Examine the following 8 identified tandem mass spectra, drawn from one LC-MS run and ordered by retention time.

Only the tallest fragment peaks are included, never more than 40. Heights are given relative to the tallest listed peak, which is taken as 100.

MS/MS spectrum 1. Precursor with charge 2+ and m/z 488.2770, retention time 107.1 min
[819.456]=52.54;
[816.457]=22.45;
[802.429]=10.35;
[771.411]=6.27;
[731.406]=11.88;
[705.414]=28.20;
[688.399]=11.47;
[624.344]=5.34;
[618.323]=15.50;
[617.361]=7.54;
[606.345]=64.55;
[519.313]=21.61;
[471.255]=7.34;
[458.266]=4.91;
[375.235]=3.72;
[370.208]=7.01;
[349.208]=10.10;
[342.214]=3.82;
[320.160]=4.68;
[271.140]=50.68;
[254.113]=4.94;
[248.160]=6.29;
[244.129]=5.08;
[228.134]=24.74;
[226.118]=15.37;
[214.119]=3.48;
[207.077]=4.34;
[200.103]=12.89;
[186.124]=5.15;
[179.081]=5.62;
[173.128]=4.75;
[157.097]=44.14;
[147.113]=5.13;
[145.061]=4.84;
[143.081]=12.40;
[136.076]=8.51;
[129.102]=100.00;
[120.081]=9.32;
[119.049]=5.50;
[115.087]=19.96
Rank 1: [+43.0058]-INVSGLTTK
How sure: 99%
Competing matches: none close
Molecular formula: C41H74N12O15
Calculated monoisotopic mass: 974.5397 Da
Taxon: Homo sapiens
Observed mass: 974.539 Da
Order not fixed by the main ion series: G5-L6
Interpreted peaks:
[819.456]=52.54 [y8];
[816.457]=22.45 [unknown];
[802.429]=10.35 [y8-NH3];
[771.411]=6.27 [unknown];
[731.406]=11.88 [unknown];
[705.414]=28.20 [y7];
[688.399]=11.47 [unknown];
[624.344]=5.34 [unknown];
[618.323]=15.50 [unknown];
[617.361]=7.54 [unknown];
[606.345]=64.55 [y6];
[519.313]=21.61 [y5];
[471.255]=7.34 [unknown];
[458.266]=4.91 [unknown];
[375.235]=3.72 [unknown];
[370.208]=7.01 [b3];
[349.208]=10.10 [y3];
[342.214]=3.82 [a3];
[320.160]=4.68 [unknown];
[271.140]=50.68 [b2];
[254.113]=4.94 [b2-NH3];
[248.160]=6.29 [y2];
[244.129]=5.08 [internal VSG];
[228.134]=24.74 [unknown];
[226.118]=15.37 [internal VSG-H2O];
[214.119]=3.48 [internal NV];
[207.077]=4.34 [unknown];
[200.103]=12.89 [unknown];
[186.124]=5.15 [internal NV-CO];
[179.081]=5.62 [unknown];
[173.128]=4.75 [unknown];
[157.097]=44.14 [b1];
[147.113]=5.13 [y1];
[145.061]=4.84 [internal SG];
[143.081]=12.40 [unknown];
[136.076]=8.51 [unknown];
[129.102]=100.00 [a1];
[120.081]=9.32 [unknown];
[119.049]=5.50 [unknown];
[115.087]=19.96 [unknown]

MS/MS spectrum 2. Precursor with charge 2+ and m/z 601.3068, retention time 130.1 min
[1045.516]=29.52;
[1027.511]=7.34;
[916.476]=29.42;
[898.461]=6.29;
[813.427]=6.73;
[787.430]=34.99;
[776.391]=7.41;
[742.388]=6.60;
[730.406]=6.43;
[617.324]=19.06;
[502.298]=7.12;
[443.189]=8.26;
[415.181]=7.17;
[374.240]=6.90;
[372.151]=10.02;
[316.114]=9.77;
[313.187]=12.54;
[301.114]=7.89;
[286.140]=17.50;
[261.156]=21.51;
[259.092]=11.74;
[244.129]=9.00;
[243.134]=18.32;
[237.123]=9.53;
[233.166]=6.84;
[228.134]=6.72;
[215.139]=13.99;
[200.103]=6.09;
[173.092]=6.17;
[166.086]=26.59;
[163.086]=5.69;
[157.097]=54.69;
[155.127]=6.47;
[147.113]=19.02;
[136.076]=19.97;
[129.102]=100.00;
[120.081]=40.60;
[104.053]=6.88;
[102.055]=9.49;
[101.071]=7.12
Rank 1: [+43.0058]-IEEGLDQINK
How sure: 99%
Competing matches: none close
Molecular formula: C50H84N14O20
Calculated monoisotopic mass: 1200.5986 Da
Taxon: Homo sapiens
Observed mass: 1200.599 Da
Order not fixed by the main ion series: none
Interpreted peaks:
[1045.516]=29.52 [y9];
[1027.511]=7.34 [y9-H2O];
[916.476]=29.42 [y8];
[898.461]=6.29 [y8-H2O];
[813.427]=6.73 [unknown];
[787.430]=34.99 [y7];
[776.391]=7.41 [unknown];
[742.388]=6.60 [unknown];
[730.406]=6.43 [y6];
[617.324]=19.06 [y5];
[502.298]=7.12 [y4];
[443.189]=8.26 [unknown];
[415.181]=7.17 [b3];
[374.240]=6.90 [y3];
[372.151]=10.02 [unknown];
[316.114]=9.77 [internal EEG];
[313.187]=12.54 [unknown];
[301.114]=7.89 [unknown];
[286.140]=17.50 [b2];
[261.156]=21.51 [y2];
[259.092]=11.74 [internal EE];
[244.129]=9.00 [y2-NH3];
[243.134]=18.32 [unknown];
[237.123]=9.53 [unknown];
[233.166]=6.84 [unknown];
[228.134]=6.72 [internal IN];
[215.139]=13.99 [unknown];
[200.103]=6.09 [unknown];
[173.092]=6.17 [unknown];
[166.086]=26.59 [unknown];
[163.086]=5.69 [unknown];
[157.097]=54.69 [b1];
[155.127]=6.47 [unknown];
[147.113]=19.02 [y1];
[136.076]=19.97 [unknown];
[129.102]=100.00 [a1];
[120.081]=40.60 [unknown];
[104.053]=6.88 [unknown];
[102.055]=9.49 [immonium E];
[101.071]=7.12 [immonium Q]

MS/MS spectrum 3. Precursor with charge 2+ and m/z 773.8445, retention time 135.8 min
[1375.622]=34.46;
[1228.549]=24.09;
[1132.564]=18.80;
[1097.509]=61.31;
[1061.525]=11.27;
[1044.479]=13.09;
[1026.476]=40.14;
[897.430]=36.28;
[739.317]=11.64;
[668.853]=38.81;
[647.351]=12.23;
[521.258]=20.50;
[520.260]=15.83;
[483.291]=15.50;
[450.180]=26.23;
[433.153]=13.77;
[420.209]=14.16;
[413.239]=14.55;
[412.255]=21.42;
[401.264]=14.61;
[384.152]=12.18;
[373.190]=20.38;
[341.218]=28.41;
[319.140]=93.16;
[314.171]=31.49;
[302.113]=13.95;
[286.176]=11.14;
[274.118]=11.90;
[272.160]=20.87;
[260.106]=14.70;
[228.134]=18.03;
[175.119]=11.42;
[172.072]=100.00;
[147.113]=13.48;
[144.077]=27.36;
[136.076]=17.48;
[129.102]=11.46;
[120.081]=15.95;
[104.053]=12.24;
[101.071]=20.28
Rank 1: [+43.0058]-QFMAETQFTSGEK
How sure: 99%
Competing matches: none close
Molecular formula: C66H99N17O24S
Calculated monoisotopic mass: 1545.6770 Da
Taxon: Homo sapiens
Observed mass: 1545.674 Da
Order not fixed by the main ion series: T6-F8, S10-E12
Interpreted peaks:
[1375.622]=34.46 [y12];
[1228.549]=24.09 [y11];
[1132.564]=18.80 [unknown];
[1097.509]=61.31 [y10];
[1061.525]=11.27 [unknown];
[1044.479]=13.09 [unknown];
[1026.476]=40.14 [y9];
[897.430]=36.28 [y8];
[739.317]=11.64 [unknown];
[668.853]=38.81 [unknown];
[647.351]=12.23 [unknown];
[521.258]=20.50 [y5];
[520.260]=15.83 [unknown];
[483.291]=15.50 [unknown];
[450.180]=26.23 [b3];
[433.153]=13.77 [b3-NH3];
[420.209]=14.16 [y4];
[413.239]=14.55 [unknown];
[412.255]=21.42 [unknown];
[401.264]=14.61 [unknown];
[384.152]=12.18 [unknown];
[373.190]=20.38 [unknown];
[341.218]=28.41 [unknown];
[319.140]=93.16 [b2];
[314.171]=31.49 [unknown];
[302.113]=13.95 [b2-NH3];
[286.176]=11.14 [unknown];
[274.118]=11.90 [unknown];
[272.160]=20.87 [unknown];
[260.106]=14.70 [unknown];
[228.134]=18.03 [unknown];
[175.119]=11.42 [unknown];
[172.072]=100.00 [b1];
[147.113]=13.48 [y1];
[144.077]=27.36 [a1];
[136.076]=17.48 [unknown];
[129.102]=11.46 [y1-H2O];
[120.081]=15.95 [immonium F];
[104.053]=12.24 [immonium M];
[101.071]=20.28 [immonium Q]

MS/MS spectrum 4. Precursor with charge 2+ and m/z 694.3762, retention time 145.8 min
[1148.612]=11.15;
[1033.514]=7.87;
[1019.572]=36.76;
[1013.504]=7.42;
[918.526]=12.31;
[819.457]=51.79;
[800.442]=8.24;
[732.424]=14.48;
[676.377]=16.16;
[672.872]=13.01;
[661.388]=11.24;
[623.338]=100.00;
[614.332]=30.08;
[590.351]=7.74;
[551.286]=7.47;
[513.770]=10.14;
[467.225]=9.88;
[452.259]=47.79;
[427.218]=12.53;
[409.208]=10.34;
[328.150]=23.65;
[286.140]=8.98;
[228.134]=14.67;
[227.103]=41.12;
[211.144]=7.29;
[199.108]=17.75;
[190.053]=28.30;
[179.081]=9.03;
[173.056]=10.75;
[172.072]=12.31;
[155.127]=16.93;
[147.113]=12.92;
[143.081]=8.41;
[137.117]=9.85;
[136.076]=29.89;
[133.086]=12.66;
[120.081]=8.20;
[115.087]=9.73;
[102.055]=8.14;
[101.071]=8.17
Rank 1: [+43.0058]-VPETVSAATQTIK
How sure: 99%
Competing matches: none close
Molecular formula: C59H102N16O22
Calculated monoisotopic mass: 1386.7355 Da
Taxon: Homo sapiens
Observed mass: 1386.738 Da
Order not fixed by the main ion series: T9-I12
Interpreted peaks:
[1148.612]=11.15 [y11];
[1033.514]=7.87 [unknown];
[1019.572]=36.76 [y10];
[1013.504]=7.42 [unknown];
[918.526]=12.31 [y9];
[819.457]=51.79 [y8];
[800.442]=8.24 [unknown];
[732.424]=14.48 [y7];
[676.377]=16.16 [unknown];
[672.872]=13.01 [unknown];
[661.388]=11.24 [y6];
[623.338]=100.00 [y12^2+];
[614.332]=30.08 [y12-H2O^2+];
[590.351]=7.74 [y5];
[551.286]=7.47 [b5-H2O];
[513.770]=10.14 [unknown];
[467.225]=9.88 [unknown];
[452.259]=47.79 [unknown];
[427.218]=12.53 [internal PETV];
[409.208]=10.34 [unknown];
[328.150]=23.65 [internal PET];
[286.140]=8.98 [unknown];
[228.134]=14.67 [unknown];
[227.103]=41.12 [internal PE];
[211.144]=7.29 [unknown];
[199.108]=17.75 [internal PE-CO];
[190.053]=28.30 [unknown];
[179.081]=9.03 [unknown];
[173.056]=10.75 [unknown];
[172.072]=12.31 [unknown];
[155.127]=16.93 [unknown];
[147.113]=12.92 [y1];
[143.081]=8.41 [b1];
[137.117]=9.85 [unknown];
[136.076]=29.89 [unknown];
[133.086]=12.66 [unknown];
[120.081]=8.20 [unknown];
[115.087]=9.73 [a1];
[102.055]=8.14 [immonium E];
[101.071]=8.17 [immonium Q]

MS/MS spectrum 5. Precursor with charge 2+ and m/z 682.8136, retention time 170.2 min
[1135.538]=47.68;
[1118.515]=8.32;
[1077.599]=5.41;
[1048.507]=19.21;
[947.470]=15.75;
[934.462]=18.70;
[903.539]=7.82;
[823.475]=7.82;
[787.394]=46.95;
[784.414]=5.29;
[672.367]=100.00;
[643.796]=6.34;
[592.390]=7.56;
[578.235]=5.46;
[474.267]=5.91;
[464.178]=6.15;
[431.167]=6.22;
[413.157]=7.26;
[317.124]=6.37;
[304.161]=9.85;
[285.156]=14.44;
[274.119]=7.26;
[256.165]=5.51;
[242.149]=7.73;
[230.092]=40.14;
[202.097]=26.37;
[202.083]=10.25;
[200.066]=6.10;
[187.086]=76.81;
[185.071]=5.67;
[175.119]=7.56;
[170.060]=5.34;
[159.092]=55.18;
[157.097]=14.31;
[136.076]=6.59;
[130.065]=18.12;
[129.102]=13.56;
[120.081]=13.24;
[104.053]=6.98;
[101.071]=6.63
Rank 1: [+43.0058]-WSNFDPTGLER
How sure: 99%
Competing matches: none close
Molecular formula: C60H85N17O20
Calculated monoisotopic mass: 1363.6157 Da
Observed mass: 1363.613 Da
Order not fixed by the main ion series: P6-T7, G8-L9
Interpreted peaks:
[1135.538]=47.68 [y10];
[1118.515]=8.32 [y10-NH3];
[1077.599]=5.41 [unknown];
[1048.507]=19.21 [y9];
[947.470]=15.75 [unknown];
[934.462]=18.70 [y8];
[903.539]=7.82 [unknown];
[823.475]=7.82 [unknown];
[787.394]=46.95 [y7];
[784.414]=5.29 [unknown];
[672.367]=100.00 [y6];
[643.796]=6.34 [unknown];
[592.390]=7.56 [unknown];
[578.235]=5.46 [b4];
[474.267]=5.91 [y4];
[464.178]=6.15 [internal SNFD];
[431.167]=6.22 [b3];
[413.157]=7.26 [b3-H2O];
[317.124]=6.37 [b2];
[304.161]=9.85 [y2];
[285.156]=14.44 [unknown];
[274.119]=7.26 [unknown];
[256.165]=5.51 [unknown];
[242.149]=7.73 [unknown];
[230.092]=40.14 [b1];
[202.097]=26.37 [a1];
[202.083]=10.25 [internal SN];
[200.066]=6.10 [unknown];
[187.086]=76.81 [unknown];
[185.071]=5.67 [unknown];
[175.119]=7.56 [y1];
[170.060]=5.34 [unknown];
[159.092]=55.18 [immonium W];
[157.097]=14.31 [unknown];
[136.076]=6.59 [unknown];
[130.065]=18.12 [unknown];
[129.102]=13.56 [unknown];
[120.081]=13.24 [immonium F];
[104.053]=6.98 [unknown];
[101.071]=6.63 [unknown]

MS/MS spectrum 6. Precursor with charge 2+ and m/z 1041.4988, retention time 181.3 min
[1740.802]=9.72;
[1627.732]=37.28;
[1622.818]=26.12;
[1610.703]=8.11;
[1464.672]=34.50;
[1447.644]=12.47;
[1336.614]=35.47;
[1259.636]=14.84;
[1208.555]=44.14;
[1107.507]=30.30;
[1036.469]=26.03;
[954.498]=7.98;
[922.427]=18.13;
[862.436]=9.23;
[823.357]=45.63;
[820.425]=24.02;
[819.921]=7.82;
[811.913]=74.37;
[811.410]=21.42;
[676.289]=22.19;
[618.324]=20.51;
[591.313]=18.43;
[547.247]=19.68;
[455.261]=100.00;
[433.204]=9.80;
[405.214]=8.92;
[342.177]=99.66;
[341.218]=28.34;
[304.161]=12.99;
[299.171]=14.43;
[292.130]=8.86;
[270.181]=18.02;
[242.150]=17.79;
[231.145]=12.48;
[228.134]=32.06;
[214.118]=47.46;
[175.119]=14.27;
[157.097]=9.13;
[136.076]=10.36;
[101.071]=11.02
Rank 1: [+43.0058]-AVQLYQQTANVFENEER
How sure: 99%
Competing matches: none close
Molecular formula: C89H136N26O32
Calculated monoisotopic mass: 2080.9814 Da
Taxon: Homo sapiens
Observed mass: 2080.983 Da
Order not fixed by the main ion series: A1-V2
Interpreted peaks:
[1740.802]=9.72 [unknown];
[1627.732]=37.28 [y13];
[1622.818]=26.12 [unknown];
[1610.703]=8.11 [y13-NH3];
[1464.672]=34.50 [y12];
[1447.644]=12.47 [y12-NH3];
[1336.614]=35.47 [y11];
[1259.636]=14.84 [b11];
[1208.555]=44.14 [y10];
[1107.507]=30.30 [y9];
[1036.469]=26.03 [y8];
[954.498]=7.98 [unknown];
[922.427]=18.13 [y7];
[862.436]=9.23 [unknown];
[823.357]=45.63 [y6];
[820.425]=24.02 [unknown];
[819.921]=7.82 [unknown];
[811.913]=74.37 [unknown];
[811.410]=21.42 [unknown];
[676.289]=22.19 [y5];
[618.324]=20.51 [b5];
[591.313]=18.43 [unknown];
[547.247]=19.68 [y4];
[455.261]=100.00 [b4];
[433.204]=9.80 [y3];
[405.214]=8.92 [internal QLY];
[342.177]=99.66 [b3];
[341.218]=28.34 [internal VQL];
[304.161]=12.99 [y2];
[299.171]=14.43 [unknown];
[292.130]=8.86 [internal YQ];
[270.181]=18.02 [unknown];
[242.150]=17.79 [internal QL];
[231.145]=12.48 [unknown];
[228.134]=32.06 [internal VQ];
[214.118]=47.46 [b2];
[175.119]=14.27 [y1];
[157.097]=9.13 [unknown];
[136.076]=10.36 [immonium Y];
[101.071]=11.02 [immonium Q]

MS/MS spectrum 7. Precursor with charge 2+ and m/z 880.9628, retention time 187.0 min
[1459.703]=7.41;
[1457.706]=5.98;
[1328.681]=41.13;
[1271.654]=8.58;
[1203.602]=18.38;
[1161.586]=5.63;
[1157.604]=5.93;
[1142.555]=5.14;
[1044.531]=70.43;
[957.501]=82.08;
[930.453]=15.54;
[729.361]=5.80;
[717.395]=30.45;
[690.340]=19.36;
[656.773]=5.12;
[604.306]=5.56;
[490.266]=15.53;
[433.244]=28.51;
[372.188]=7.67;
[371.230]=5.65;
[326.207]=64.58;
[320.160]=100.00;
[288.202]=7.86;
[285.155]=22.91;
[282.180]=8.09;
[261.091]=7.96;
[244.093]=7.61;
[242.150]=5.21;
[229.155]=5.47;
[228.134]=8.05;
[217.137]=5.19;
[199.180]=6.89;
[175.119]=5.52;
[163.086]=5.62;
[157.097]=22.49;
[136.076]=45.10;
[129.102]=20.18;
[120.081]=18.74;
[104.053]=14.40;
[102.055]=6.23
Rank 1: [+43.0058]-LYIGNLSPAVTADDLR
How sure: 99%
Competing matches: none close
Molecular formula: C77H125N21O26
Calculated monoisotopic mass: 1759.9105 Da
Taxon: Homo sapiens
Observed mass: 1759.911 Da
Order not fixed by the main ion series: P8-V10, T11-D14
Interpreted peaks:
[1459.703]=7.41 [unknown];
[1457.706]=5.98 [unknown];
[1328.681]=41.13 [y13];
[1271.654]=8.58 [y12];
[1203.602]=18.38 [unknown];
[1161.586]=5.63 [unknown];
[1157.604]=5.93 [y11];
[1142.555]=5.14 [unknown];
[1044.531]=70.43 [y10];
[957.501]=82.08 [y9];
[930.453]=15.54 [unknown];
[729.361]=5.80 [unknown];
[717.395]=30.45 [b6];
[690.340]=19.36 [y6];
[656.773]=5.12 [unknown];
[604.306]=5.56 [b5];
[490.266]=15.53 [b4];
[433.244]=28.51 [b3];
[372.188]=7.67 [internal GNLS];
[371.230]=5.65 [unknown];
[326.207]=64.58 [unknown];
[320.160]=100.00 [b2];
[288.202]=7.86 [y2];
[285.155]=22.91 [internal IGN];
[282.180]=8.09 [unknown];
[261.091]=7.96 [unknown];
[244.093]=7.61 [unknown];
[242.150]=5.21 [unknown];
[229.155]=5.47 [unknown];
[228.134]=8.05 [internal NL];
[217.137]=5.19 [unknown];
[199.180]=6.89 [unknown];
[175.119]=5.52 [y1];
[163.086]=5.62 [unknown];
[157.097]=22.49 [b1];
[136.076]=45.10 [immonium Y];
[129.102]=20.18 [a1];
[120.081]=18.74 [unknown];
[104.053]=14.40 [unknown];
[102.055]=6.23 [unknown]

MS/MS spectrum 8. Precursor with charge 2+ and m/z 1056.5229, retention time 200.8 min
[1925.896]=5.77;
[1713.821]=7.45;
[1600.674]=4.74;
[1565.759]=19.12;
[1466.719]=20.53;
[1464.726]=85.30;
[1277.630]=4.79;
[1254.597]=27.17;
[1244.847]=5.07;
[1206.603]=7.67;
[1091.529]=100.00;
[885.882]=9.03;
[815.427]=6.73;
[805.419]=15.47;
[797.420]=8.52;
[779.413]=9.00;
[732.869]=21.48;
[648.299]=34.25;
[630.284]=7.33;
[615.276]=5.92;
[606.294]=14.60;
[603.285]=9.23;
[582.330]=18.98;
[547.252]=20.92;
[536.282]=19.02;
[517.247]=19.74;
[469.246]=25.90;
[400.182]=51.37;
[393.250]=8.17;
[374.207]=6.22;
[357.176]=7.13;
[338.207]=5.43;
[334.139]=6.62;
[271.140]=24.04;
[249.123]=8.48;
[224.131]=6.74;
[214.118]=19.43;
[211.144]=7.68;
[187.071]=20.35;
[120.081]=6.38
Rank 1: [+43.0058]-GLGEFTPLYPMLFGGGQER
How sure: 90%
Competing matches: none close
Molecular formula: C96H142N24O28S
Calculated monoisotopic mass: 2111.0146 Da
Taxon: Homo sapiens
Observed mass: 2111.031 Da
Order not fixed by the main ion series: G1-L2, P7-L8, P10-F13, G14-R19
Interpreted peaks:
[1925.896]=5.77 [unknown];
[1713.821]=7.45 [unknown];
[1600.674]=4.74 [unknown];
[1565.759]=19.12 [unknown];
[1466.719]=20.53 [unknown];
[1464.726]=85.30 [y13];
[1277.630]=4.79 [unknown];
[1254.597]=27.17 [y11];
[1244.847]=5.07 [unknown];
[1206.603]=7.67 [unknown];
[1091.529]=100.00 [y10];
[885.882]=9.03 [unknown];
[815.427]=6.73 [unknown];
[805.419]=15.47 [unknown];
[797.420]=8.52 [unknown];
[779.413]=9.00 [unknown];
[732.869]=21.48 [y13^2+];
[648.299]=34.25 [b6];
[630.284]=7.33 [b6-H2O];
[615.276]=5.92 [unknown];
[606.294]=14.60 [unknown];
[603.285]=9.23 [y6];
[582.330]=18.98 [unknown];
[547.252]=20.92 [b5];
[536.282]=19.02 [unknown];
[517.247]=19.74 [unknown];
[469.246]=25.90 [unknown];
[400.182]=51.37 [b4];
[393.250]=8.17 [unknown];
[374.207]=6.22 [internal PLY];
[357.176]=7.13 [unknown];
[338.207]=5.43 [unknown];
[334.139]=6.62 [internal GEF];
[271.140]=24.04 [b3];
[249.123]=8.48 [internal FT];
[224.131]=6.74 [unknown];
[214.118]=19.43 [b2];
[211.144]=7.68 [internal PL];
[187.071]=20.35 [internal GE];
[120.081]=6.38 [immonium F]

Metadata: The sample under study is from Homo sapiens. Sample details: material: cells; strain: 143B.TK- and its rho0 derivative (mixed); method: SILAC labelling, Q Exactive; silac mix: rho0 cells versus parental 143B.TK- cells. Protease for the digest: trypsin. These are HCD spectra.